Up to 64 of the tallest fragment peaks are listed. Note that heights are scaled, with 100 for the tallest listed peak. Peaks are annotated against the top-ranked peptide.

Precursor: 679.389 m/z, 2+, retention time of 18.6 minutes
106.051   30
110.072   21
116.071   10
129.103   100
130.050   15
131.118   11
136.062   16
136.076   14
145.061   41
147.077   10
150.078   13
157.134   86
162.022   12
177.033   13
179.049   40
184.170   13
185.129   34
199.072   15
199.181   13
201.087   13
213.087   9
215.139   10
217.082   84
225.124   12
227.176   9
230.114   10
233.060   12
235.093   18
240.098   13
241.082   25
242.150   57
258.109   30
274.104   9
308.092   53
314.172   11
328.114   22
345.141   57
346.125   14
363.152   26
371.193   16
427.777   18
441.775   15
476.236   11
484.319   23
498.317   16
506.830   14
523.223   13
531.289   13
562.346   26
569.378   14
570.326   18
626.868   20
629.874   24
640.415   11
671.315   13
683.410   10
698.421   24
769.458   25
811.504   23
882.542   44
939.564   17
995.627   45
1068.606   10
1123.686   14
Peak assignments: y_1 +S = 106.051 | y_2 +E = 235.093 | y_3 +Q = 363.152 | y_4 +L = 476.236 | b_2 +AI = 185.129 | b_5 +KKQ = 569.378 | b_6 +A = 640.415 | b_7 +E = 769.458 | b_8 +I = 882.542 | b_8 2+ = 441.775 | b_9 +L = 995.627 | b_9 2+ = 498.317 | b_10 +Q = 1123.686 | b_10 2+ = 562.346 | b_11 2+ +E = 626.868 | y_2-H2O = 217.082 | y_3-H2O = 345.141 | y_3-NH3 = 346.125 | a_2 = 157.134 | internal-AEI = 314.172 | internal-LQE = 371.193
Leading candidate: AIKKQAEILQES
Confidence in the match: 0.99
Alternatives: none
Calculated mass: 1356.7613 Da; Cleavages seen: 8 of 11; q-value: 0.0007; Observed mass: 1356.763 Da; Stretches of unproven order: A1-I2, K3-Q5

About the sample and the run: The sample is from Mus musculus. Peptidome map of seven metabolically active mouse tissues (liver, muscle, ileum, brain, pancreas, epididymal and subcutaneous fat) from four diabetes-research mouse groups: leptin receptor-deficient db/db versus db/+ on C57BL/KS, and C57BL/6J on low-fat versus high-fat diet, with 12 animals per group. The data were used to train a machine learning model that ranks candidate bioactive peptides, some of which were then tested for function. Peptides analyzed as is, no protease digest. Tandem mass spectra were obtained by HCD.